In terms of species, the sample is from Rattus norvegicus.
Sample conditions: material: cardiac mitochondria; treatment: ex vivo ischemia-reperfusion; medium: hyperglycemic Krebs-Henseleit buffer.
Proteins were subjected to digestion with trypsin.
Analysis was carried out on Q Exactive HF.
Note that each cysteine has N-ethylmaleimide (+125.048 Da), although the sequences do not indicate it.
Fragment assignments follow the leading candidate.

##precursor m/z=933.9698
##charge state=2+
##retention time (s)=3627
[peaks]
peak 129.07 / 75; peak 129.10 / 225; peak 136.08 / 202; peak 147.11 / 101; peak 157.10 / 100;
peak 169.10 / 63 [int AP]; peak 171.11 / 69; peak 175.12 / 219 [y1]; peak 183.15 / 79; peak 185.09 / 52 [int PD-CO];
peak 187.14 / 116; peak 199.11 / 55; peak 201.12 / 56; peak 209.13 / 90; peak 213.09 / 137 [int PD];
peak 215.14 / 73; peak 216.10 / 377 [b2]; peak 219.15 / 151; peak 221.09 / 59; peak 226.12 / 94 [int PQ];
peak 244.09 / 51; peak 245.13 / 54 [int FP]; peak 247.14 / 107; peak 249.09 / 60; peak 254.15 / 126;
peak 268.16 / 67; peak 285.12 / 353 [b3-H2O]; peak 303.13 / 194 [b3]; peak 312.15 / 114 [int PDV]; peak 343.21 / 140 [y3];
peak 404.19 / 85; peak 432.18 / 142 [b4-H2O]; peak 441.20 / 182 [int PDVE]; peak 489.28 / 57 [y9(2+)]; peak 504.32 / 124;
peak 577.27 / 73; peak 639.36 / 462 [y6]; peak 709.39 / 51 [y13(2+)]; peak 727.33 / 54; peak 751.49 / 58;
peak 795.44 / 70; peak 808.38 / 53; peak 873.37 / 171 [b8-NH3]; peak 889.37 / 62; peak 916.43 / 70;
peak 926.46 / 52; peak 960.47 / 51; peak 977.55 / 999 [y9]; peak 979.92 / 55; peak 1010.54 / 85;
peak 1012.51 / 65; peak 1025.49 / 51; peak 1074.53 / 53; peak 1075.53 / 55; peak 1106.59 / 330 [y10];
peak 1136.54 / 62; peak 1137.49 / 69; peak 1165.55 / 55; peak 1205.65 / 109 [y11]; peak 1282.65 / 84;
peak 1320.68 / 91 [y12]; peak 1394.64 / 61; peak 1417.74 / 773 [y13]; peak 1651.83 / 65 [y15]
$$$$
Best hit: SQSFPDVEPQLPQAPAR 0.99
Cleavages seen: 10 of 16
Protein match: Tensin 1 (Tns1, A0A8I6A656)
Location: 792-808
Stretches of unproven order: S1-Q2, P9-L11, P12-A14, P15-A16